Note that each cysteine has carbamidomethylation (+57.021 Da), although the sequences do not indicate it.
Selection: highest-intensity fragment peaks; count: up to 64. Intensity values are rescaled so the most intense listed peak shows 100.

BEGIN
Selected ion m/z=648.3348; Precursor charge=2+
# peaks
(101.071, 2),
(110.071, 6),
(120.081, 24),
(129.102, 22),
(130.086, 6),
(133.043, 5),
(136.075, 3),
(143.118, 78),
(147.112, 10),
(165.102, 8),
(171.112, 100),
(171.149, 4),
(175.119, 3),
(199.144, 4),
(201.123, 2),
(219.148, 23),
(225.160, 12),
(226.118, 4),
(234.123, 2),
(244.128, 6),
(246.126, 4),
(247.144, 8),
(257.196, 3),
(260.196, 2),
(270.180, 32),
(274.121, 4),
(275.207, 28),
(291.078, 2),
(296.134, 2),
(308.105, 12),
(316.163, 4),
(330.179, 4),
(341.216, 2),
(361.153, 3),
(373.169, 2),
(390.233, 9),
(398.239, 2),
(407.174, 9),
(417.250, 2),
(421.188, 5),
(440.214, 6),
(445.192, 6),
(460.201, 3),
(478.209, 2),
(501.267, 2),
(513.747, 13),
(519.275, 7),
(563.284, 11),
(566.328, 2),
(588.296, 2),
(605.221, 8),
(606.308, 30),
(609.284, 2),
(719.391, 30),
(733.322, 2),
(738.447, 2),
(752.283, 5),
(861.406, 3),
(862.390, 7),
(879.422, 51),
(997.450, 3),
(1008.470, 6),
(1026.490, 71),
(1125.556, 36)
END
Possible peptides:
1. AVVFCLSEDKK (confidence 0.99)
Molecular formula: C57H94N14O18S; Calculated mass: 1294.6591 Da; Precursor error: -3.1 ppm; Cleavages seen: 9 of 10
Assignments:
147.112  y1
275.207  y2
390.233  y3
519.275  y4
606.308  y5
719.391  y6
879.422  y7
440.214  y7++
1026.490  y8
513.747  y8++
1125.556  y9
563.284  y9++
171.112  b2
270.180  b3
417.250  b4
129.102  y1-H2O
130.086  y1-NH3
257.196  y2-H2O
501.267  y4-H2O
588.296  y5-H2O
861.406  y7-H2O
862.390  y7-NH3
1008.470  y8-H2O
143.118  a2
171.149  internal-VV-CO
199.144  internal-VV
201.123  internal-LS
219.148  internal-VF-CO
244.128  internal-DK
246.126  internal-CL-CO
247.144  internal-VF
274.121  internal-CL
308.105  internal-FC
361.153  internal-CLS
373.169  internal-EDK
407.174  internal-VFC
421.188  internal-FCL
445.192  internal-LSED
460.201  internal-SEDK
120.081  imm F
133.043  imm C(cam)

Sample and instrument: In terms of species, the sample is from Xenopus tropicalis. Recorded for this sample: material: whole embryo lysate, soluble fraction; genotype: mink1 crispant; treatment: Cas9 with mink1 sgRNA injection; time: stage 11.5. The instrument was LTQ Orbitrap Elite.